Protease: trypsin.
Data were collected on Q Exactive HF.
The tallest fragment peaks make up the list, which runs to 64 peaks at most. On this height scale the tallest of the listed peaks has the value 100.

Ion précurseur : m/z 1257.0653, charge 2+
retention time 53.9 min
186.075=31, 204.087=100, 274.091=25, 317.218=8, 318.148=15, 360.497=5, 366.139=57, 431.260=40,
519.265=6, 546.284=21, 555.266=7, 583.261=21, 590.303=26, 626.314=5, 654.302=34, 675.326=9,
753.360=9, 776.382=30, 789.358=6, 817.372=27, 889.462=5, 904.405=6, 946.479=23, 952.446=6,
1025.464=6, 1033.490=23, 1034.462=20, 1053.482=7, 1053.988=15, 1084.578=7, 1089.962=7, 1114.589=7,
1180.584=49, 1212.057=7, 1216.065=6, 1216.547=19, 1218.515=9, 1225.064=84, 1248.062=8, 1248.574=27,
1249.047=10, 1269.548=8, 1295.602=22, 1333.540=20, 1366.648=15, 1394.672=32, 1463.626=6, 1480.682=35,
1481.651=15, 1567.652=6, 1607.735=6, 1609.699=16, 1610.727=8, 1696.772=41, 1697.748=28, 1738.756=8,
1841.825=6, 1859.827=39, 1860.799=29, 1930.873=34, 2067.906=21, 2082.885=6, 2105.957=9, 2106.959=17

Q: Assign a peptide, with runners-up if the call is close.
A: M(ox)GIQHAYSENADFSGLTEDNGLK, probability 99%

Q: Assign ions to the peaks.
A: 317.218 -> y3 | 431.260 -> y4 | 546.284 -> y5 | 675.326 -> y6 | 776.382 -> y7 | 889.462 -> y8 | 946.479 -> y9 | 1180.584 -> y11 | 1295.602 -> y12 | 1366.648 -> y13 | 1480.682 -> y14 | 1696.772 -> y16 | 1859.827 -> y17 | 1930.873 -> y18 | 2067.906 -> y19 | 1034.462 -> y19^2+ | 318.148 -> b3 | 583.261 -> b5 | 654.302 -> b6 | 817.372 -> b7 | 904.405 -> b8 | 1218.515 -> b11 | 1333.540 -> b12 | 1567.652 -> b14 | 2082.885 -> b19 | 1841.825 -> y17-H2O | 1025.464 -> y19-H2O^2+ | 519.265 -> b5-CH4SO | 590.303 -> b6-CH4SO | 1269.548 -> b12-CH4SO | 1089.962 -> b20-H2O^2+ | 555.266 -> a5 | 1225.064 -> prec-CH4SO^2+ | 1248.062 -> prec-H2O^2+ | 1248.574 -> prec-NH3^2+

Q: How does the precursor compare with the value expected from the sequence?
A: The theoretical value, m/z 1257.0661, yields a relative error of -0.6 ppm.

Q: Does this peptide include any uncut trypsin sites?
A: None.